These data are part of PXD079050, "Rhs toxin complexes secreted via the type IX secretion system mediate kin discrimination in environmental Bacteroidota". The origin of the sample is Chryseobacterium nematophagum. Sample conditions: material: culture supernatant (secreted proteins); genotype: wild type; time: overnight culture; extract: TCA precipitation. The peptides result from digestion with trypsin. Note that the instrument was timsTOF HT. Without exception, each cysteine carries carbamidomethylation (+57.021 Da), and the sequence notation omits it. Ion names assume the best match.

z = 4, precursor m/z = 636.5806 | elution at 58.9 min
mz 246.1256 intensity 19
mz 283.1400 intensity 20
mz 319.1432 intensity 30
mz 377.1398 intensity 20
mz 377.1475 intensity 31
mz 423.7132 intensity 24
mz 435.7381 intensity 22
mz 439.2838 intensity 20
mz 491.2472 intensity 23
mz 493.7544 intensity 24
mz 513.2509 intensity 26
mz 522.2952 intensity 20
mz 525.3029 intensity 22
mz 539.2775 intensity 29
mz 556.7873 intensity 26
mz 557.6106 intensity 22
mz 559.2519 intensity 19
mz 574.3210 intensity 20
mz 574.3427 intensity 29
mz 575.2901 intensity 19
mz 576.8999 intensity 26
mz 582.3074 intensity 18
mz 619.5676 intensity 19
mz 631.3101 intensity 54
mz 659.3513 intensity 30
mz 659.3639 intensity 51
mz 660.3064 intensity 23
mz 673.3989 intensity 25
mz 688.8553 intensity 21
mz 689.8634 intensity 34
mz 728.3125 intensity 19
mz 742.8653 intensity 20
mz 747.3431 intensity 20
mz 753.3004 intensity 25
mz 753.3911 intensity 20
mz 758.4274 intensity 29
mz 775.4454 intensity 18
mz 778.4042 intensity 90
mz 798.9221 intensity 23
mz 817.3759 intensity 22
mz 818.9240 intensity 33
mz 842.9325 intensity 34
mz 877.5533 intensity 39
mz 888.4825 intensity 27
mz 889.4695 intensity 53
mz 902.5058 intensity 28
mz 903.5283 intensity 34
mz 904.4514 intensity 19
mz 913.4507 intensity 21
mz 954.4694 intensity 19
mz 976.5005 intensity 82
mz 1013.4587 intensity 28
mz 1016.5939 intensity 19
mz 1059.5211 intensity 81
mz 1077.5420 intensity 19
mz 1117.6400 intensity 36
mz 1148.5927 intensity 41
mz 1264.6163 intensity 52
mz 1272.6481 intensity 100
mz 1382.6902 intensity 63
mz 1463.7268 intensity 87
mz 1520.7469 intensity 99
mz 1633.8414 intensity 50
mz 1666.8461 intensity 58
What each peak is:
y9: 976.5005
y13: 1382.6902
y8: 889.4695
y11: 1148.5927
y10²⁺: 539.2775
y6: 673.3989
y15²⁺: 798.9221
b8-NH3: 817.3759
y5: 574.3210
y10: 1077.5420
b5-H2O: 559.2519
ID: IYDANGLSLLTSFATSTDVAEAKR
Confidence in the match: 0.90
Next best: n/a
Mods: none
Explained intensity: 18%
Bonds covered: 8 of 23
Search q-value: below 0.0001
Residues the ladder does not order: I1-L9, L10-T11, S12-F13, T17-D18, A20-R24